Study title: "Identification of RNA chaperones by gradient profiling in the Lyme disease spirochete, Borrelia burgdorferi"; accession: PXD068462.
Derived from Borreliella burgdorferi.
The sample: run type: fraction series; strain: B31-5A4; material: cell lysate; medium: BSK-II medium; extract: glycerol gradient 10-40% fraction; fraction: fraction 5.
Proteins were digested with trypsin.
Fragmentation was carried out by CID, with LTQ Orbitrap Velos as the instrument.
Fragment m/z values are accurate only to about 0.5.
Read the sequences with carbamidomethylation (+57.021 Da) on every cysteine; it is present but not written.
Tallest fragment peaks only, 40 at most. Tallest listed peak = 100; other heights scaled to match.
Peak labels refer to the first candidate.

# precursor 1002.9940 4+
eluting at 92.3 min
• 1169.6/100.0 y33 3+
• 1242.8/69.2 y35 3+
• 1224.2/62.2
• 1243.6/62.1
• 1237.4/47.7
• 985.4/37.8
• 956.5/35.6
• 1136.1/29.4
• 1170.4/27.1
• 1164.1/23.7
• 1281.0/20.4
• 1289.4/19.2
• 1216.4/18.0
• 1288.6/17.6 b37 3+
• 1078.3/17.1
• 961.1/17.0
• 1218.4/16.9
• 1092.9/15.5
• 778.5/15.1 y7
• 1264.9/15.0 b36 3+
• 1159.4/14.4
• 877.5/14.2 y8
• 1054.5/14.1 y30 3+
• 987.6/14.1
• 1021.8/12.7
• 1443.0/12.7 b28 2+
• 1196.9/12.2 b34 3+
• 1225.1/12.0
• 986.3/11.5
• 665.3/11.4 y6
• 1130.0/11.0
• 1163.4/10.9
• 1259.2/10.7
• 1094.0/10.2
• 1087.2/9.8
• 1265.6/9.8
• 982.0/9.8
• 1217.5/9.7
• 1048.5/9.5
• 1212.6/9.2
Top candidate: GILGYTEDPIVSSDIKGNSHSSIVDGLETM[+15.9949]VLENGFAK - 80%; or GILGYTEDPIVSSDIKGNSH[+15.9949]SSIVDGLETMVLENGFAK - 5%
These differ only in where the modification sits.
Protein match: Glyceraldehyde-3-phosphate dehydrogenase (gap, P46795) | Protein positions: 274-311 | Organism: Borreliella burgdorferi | Precursor neutral mass: 4007.947 Da